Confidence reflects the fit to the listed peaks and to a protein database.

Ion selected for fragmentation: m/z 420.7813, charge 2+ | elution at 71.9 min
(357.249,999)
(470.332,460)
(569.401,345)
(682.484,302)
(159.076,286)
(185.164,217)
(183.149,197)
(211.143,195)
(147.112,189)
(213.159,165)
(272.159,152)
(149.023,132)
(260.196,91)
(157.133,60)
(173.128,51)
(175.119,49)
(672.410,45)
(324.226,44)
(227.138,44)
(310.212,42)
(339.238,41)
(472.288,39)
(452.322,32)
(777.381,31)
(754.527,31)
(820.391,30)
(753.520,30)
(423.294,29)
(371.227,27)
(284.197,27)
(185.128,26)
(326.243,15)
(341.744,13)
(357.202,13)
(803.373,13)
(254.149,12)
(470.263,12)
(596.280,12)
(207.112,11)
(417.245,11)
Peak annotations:
147.11 → y1
157.13 → AL-CO internal
159.08 → b2
183.15 → LP-CO internal
185.13 → AL internal
185.16 → LV-CO internal
211.14 → LP internal
213.16 → LV internal
254.15 → b3-H2O
260.20 → y2
272.16 → b3
284.20 → ALV internal
310.21 → VLP internal
324.23 → LPI internal
326.24 → LVL internal
339.24 → y3-H2O
341.74 → y6^2
357.25 → y3
371.23 → b4
423.29 → LVLP internal
452.32 → y4-H2O
470.33 → y4
569.40 → y5
682.48 → y6
753.52 → y7
Proposed peptide: SALVLPIK (99%)
Theoretical neutral mass: 839.5480 Da; Error: +0.0 ppm; Observed mass: 839.548 Da; Order not shown by the fragments: none

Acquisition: The specimen is from Rattus norvegicus. The study asks how the activated GLP-1 receptor in pancreatic beta cells links to mitochondrial remodelling. Anti-FLAG co-immunoprecipitates from rat INS-1 832/3 cells stably expressing SNAP/FLAG-tagged human GLP-1R were analysed by label-free LC-MS/MS to define receptor interactors under vehicle versus brief agonist stimulation. The sample: material: beta cell line (insulinoma cells); extract: anti-FLAG co-immunoprecipitate, on-bead tryptic digest. For digestion, trypsin was used. Fragment spectra were generated by HCD and measured on Q Exactive.